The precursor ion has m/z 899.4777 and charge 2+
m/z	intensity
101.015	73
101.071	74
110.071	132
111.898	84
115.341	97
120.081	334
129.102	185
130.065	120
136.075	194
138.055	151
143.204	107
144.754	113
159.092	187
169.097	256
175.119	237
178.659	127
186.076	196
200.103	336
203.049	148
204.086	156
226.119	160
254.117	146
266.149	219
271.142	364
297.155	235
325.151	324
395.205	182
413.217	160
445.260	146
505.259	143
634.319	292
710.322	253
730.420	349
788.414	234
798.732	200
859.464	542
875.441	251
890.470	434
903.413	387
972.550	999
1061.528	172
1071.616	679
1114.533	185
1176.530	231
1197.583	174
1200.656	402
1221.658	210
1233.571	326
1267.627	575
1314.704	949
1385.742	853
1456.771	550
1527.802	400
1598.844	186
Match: QAAAAANEVIEATLQAAR
Confidence: 99%
Alternatives: none close
Formula: C75H128N24O27
Calculated mass: 1796.9381 Da
Matched intensity: 56%
Cleavages seen: 12 of 17
Order not fixed by the main ion series: Q1-A2, A12-L14, Q15-A17
Ion assignments: {"a1": 101.071, "y1": 175.119, "b2": 200.103, "b3-NH3": 254.117, "b3": 271.142, "b4-NH3": 325.151, "b5-H2O": 395.205, "b5": 413.217, "y4": 445.260, "b8-NH3": 710.322, "y7": 730.420, "y8": 859.464, "precursor-H2O^2": 890.470, "y9": 972.550, "y10": 1071.616, "y11": 1200.656, "y12": 1314.704, "y13": 1385.742, "y14": 1456.771, "y15": 1527.802, "y16": 1598.844}

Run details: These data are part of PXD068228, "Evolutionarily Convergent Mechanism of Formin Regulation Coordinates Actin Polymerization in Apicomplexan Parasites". Origin (species): Toxoplasma gondii ME49. Recorded for this sample: strain: ME49; extract: in-gel tryptic digest. Digested with trypsin. Instrument for these spectra: Orbitrap Eclipse.